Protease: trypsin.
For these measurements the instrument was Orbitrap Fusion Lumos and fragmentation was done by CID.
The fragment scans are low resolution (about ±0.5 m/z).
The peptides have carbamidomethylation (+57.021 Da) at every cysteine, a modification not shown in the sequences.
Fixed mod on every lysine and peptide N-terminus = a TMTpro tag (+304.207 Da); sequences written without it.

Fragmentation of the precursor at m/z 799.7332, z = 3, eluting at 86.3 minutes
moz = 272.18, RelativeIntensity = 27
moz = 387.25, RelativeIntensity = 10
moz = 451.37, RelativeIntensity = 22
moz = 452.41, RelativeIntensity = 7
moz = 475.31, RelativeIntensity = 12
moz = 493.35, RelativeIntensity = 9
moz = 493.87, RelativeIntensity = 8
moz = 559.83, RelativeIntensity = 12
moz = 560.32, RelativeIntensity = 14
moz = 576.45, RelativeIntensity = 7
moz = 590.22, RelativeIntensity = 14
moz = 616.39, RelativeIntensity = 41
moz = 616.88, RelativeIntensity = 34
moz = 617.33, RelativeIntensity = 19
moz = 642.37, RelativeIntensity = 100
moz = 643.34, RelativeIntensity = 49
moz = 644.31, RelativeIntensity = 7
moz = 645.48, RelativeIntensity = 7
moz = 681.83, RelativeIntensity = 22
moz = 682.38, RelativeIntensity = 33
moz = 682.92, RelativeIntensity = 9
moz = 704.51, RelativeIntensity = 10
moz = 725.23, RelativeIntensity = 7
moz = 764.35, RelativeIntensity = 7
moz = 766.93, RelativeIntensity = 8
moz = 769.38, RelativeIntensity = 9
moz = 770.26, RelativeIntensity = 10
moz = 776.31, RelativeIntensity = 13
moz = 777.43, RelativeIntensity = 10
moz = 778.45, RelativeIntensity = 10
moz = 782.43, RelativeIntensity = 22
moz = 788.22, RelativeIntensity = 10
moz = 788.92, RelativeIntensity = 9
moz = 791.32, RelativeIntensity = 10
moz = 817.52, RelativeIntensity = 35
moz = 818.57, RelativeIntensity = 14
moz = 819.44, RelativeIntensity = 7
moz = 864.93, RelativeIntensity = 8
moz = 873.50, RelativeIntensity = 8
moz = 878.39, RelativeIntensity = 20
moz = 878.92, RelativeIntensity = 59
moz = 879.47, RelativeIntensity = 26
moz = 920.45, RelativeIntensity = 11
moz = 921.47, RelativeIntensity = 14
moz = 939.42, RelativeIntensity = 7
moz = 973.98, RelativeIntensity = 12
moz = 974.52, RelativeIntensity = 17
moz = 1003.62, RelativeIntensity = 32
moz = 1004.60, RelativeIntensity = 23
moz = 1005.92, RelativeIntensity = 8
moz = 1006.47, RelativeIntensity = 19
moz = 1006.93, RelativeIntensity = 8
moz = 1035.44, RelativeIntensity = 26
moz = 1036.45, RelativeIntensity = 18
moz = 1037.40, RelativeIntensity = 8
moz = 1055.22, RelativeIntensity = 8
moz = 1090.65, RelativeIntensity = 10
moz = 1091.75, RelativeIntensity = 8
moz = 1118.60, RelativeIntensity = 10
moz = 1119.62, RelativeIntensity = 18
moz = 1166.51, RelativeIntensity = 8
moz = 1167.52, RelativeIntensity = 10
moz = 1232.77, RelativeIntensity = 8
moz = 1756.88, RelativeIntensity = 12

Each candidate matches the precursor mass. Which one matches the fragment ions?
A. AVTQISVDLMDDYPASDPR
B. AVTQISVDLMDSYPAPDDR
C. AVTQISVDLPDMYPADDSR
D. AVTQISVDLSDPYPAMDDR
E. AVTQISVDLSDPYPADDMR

A; AVTQISVDLMDDYPASDPR. b and y ions with a match: 13 for A, 10 for B, 8 for C, 8 for D and 8 for E.

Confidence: 0.99
Matched peaks:
mz,ion
642.37,y6+
878.92,b13++
643.34,y6+ isotope
616.39,b9++
817.52,b5+
682.38,b10++
1003.62,b7+
272.18,y2+
1035.44,y9+
1004.60,b7+ isotope
1006.47,b16++
1036.45,y9+ isotope
818.57,b5+ isotope
475.31,b2+
559.83,b8++
920.45,y8+
1118.60,b8+
791.32,y14++
704.51,b4+
387.25,y3+
1090.65,a8+
1166.51,y10+
576.45,b3+